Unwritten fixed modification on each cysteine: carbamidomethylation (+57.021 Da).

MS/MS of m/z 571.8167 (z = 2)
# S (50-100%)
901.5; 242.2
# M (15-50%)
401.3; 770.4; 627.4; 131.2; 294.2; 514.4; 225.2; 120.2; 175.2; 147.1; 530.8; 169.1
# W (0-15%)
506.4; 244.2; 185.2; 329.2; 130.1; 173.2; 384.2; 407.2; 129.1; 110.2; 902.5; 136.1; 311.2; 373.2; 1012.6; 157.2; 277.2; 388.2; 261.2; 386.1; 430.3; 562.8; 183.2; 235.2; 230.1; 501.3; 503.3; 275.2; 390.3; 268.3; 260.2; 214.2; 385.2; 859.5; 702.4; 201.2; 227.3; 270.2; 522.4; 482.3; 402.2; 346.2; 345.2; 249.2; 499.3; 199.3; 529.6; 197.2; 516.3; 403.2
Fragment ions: 175.2 y1 +R, 401.3 y3 +PE, 514.4 y4 +I, 627.4 y5 +L, 770.4 y6 +E(me), 901.5 y7 +M, 242.2 b2 +LQ, 373.2 b3 +M, 516.3 b4 +E(me), 157.2 y1-H2O, 384.2 y3-NH3, 1012.6 y8-NH3, 225.2 b2-NH3, 499.3 b4-NH3, 214.2 a2, 345.2 a3, 562.8 p-H2O(2+), 402.2 y3 isotope, 902.5 y7 isotope
Sequence: LQME(me)LIPER - 0.90
PTMs: methylation on E4 | Elemental formula: C50H87N13O15S | Calculated mass: 1141.6165 Da | Explained intensity: 48% | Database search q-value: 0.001 | Observed mass: 1141.619 Da

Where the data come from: The specimen is from Salmonella phage SPN3US. The sample: material: cells; medium: M9CA medium with glucose. Proteolysis: trypsin. Instrument: Orbitrap Fusion Lumos. Fragment tolerance: 0.5 m/z.